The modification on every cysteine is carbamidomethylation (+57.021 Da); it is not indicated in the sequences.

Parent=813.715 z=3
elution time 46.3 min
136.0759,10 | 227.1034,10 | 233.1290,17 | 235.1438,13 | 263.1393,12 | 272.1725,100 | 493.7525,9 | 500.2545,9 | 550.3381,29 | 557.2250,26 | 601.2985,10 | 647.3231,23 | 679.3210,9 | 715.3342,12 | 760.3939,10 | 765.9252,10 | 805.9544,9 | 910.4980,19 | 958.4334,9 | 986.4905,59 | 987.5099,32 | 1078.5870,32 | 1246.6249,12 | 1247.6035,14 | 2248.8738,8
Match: VYATTTPESDQPYPELPYDPR, 90%
Molecular formula: C110H159N25O38
Theoretical neutral mass: 2438.1278 Da
Share of listed intensity explained: 60%
Bonds covered: 6 of 20
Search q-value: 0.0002
Protein: Protein NDNF (NDNF, Q8TB73)
Protein positions: 161-181
Measured neutral mass: 2438.123 Da
Residues whose order the peaks leave open: V1-Y2, A3-Q11, P12-Y13, P14-E15, P17-D19, P20-R21
Fragment ions: 136.0759 Y immonium, 227.1034 int PE, 235.1438 a2, 263.1393 b2, 272.1725 y2, 493.7525 y8 2+, 557.2250 int PESDQ, 647.3231 y5, 679.3210 y11-NH3 2+, 715.3342 int PELPYD, 760.3939 y6, 986.4905 y8, 1246.6249 y10

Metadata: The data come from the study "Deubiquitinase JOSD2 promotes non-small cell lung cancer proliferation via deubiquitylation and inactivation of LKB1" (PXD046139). The sample was prepared from Homo sapiens. Conditions of this sample: material: cell lysate affinity pull-down. For digestion, trypsin was used. MS2 spectra: HCD, acquired on Q Exactive Plus.